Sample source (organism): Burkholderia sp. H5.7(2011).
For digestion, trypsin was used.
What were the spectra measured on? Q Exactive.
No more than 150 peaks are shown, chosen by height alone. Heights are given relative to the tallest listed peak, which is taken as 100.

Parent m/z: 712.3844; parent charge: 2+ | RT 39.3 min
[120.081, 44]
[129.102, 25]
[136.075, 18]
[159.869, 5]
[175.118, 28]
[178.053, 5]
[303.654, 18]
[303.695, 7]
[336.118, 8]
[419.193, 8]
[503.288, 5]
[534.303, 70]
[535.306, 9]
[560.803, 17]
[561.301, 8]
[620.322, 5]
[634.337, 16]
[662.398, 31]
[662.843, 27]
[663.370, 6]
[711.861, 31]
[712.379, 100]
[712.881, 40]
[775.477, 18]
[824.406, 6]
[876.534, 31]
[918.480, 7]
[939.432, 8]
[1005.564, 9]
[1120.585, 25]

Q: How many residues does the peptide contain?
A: Length: 12 residues.

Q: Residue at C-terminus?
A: Arginine, symbol R.

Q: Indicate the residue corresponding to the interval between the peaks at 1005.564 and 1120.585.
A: Difference 115.021, in line with aspartate (D) (residue mass 115.027).

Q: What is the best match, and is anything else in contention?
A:
1) VGFDETLKPYVR - 0.99

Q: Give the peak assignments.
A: imm(F) 120.081 | a2 129.102 | imm(Y) 136.075 | y1 175.118 | b4 419.193 | y8++ 503.288 | y4 534.303 | y4 isotope 535.306 | y9++ 560.803 | y9++ isotope 561.301 | y10++ 634.337 | y5 662.398 | y11++ 662.843 | precursor++ 712.379 | precursor++ isotope 712.881 | y6 775.477 | y7 876.534 | y8 1005.564 | y9 1120.585

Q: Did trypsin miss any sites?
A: No.

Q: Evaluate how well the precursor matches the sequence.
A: Against the calculated m/z of 712.3826, the error is +2.5 ppm.